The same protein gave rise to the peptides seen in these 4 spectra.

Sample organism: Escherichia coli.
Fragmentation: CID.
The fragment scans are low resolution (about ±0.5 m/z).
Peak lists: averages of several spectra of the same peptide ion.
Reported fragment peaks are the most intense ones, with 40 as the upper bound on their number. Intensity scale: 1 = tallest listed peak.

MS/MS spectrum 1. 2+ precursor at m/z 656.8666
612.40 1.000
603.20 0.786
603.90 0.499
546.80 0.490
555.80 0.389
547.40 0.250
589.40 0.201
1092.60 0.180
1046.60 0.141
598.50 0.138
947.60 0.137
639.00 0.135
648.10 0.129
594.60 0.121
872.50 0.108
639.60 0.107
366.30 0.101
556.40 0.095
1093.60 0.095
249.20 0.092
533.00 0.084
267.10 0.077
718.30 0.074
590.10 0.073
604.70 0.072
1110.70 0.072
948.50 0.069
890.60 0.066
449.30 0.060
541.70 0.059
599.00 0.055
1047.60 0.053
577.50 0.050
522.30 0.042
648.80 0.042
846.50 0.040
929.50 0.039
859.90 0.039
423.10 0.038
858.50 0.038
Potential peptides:
1. EHVTKPVVGYIA (firm)
Assignments:
mz,ion
423.10,y4
522.30,y5
718.30,y7
846.50,y8
1046.60,y10
267.10,b2
890.60,b8
1110.70,b10
555.80,b10^2
612.40,b11^2
249.20,b2-H2O
449.30,b4-H2O
577.50,b5-H2O
872.50,b8-H2O
1092.60,b10-H2O
366.30,y3 or b3
947.60,y9 or b9
648.10,p-H2O^2
1047.60,y10 isotope

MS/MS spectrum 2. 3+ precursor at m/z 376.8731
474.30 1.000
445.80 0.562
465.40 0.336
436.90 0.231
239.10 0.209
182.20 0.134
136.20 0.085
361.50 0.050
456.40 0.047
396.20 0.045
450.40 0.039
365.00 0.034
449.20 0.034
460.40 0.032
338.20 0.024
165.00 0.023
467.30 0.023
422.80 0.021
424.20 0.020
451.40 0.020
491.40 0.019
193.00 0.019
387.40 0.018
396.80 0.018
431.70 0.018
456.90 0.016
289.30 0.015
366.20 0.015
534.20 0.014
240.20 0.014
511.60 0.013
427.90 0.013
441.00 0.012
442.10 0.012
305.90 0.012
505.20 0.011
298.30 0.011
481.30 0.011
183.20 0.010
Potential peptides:
1. EHVTKPVVGY (firm)
Assignments:
mz,ion
182.20,y1
239.10,y2
467.30,b4
396.20,b7^2
445.80,b8^2
474.30,b9^2
422.80,y8-H2O^2
449.20,b4-H2O
436.90,b8-H2O^2
465.40,b9-H2O^2
136.20,imm(Y)

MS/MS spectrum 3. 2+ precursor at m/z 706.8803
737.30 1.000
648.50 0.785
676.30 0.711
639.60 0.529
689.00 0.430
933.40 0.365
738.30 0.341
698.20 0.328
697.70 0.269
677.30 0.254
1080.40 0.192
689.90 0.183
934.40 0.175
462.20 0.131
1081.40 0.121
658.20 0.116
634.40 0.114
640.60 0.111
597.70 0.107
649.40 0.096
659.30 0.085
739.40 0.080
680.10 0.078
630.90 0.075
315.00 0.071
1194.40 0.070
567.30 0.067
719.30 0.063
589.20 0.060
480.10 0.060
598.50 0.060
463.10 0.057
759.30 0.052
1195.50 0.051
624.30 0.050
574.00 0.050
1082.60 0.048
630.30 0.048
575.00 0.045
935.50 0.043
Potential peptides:
1. GGTTHLGLPVFNTV (firm)
Assignments:
mz,ion
480.10,y4
676.30,y6
567.30,b6
624.30,b7
737.30,b8
933.40,b10
1080.40,b11
1194.40,b12
597.70,b12^2
648.50,b13^2
315.00,y3-H2O
462.20,y4-H2O
658.20,y6-H2O
719.30,b8-H2O
698.20,p-H2O^2
677.30,y6 isotope
738.30,b8 isotope
934.40,b10 isotope
1081.40,b11 isotope
1195.50,b12 isotope

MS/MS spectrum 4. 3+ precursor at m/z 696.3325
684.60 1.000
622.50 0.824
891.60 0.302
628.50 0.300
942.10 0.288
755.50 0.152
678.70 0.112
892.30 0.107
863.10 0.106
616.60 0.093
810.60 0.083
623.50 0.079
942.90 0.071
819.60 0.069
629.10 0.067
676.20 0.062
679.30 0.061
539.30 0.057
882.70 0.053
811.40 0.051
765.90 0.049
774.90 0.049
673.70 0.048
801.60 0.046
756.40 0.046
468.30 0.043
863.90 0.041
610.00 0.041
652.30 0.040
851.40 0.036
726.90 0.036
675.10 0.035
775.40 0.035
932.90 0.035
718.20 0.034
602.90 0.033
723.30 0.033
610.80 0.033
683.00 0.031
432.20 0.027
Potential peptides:
1. GFTGSQGTFHSEQAIAYGTK (firm)
Assignments:
mz,ion
468.30,y4
539.30,y5
652.30,y6
723.30,y7
851.40,y8
602.90,y11^2
726.90,y13^2
755.50,y14^2
819.60,y15^2
863.10,y16^2
891.60,y17^2
942.10,y18^2
628.50,y18^3
683.00,b13^2
774.90,b15^2
892.30,b17^2
622.50,y18-H2O^3
432.20,b5-H2O
810.60,b16^2 or y15-H2O^2

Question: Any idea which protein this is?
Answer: Succinate--CoA ligase [ADP-forming] subunit alpha (sucD, P0AGE9).

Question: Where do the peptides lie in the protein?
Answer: GFTGSQGTFHSEQAIAYGTK (15-34), GGTTHLGLPVFNTV (44-57), EHVTKPVVGY (224-233), EHVTKPVVGYIA (224-235).

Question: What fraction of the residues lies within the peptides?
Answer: In residues: 46 of 289, or 16%.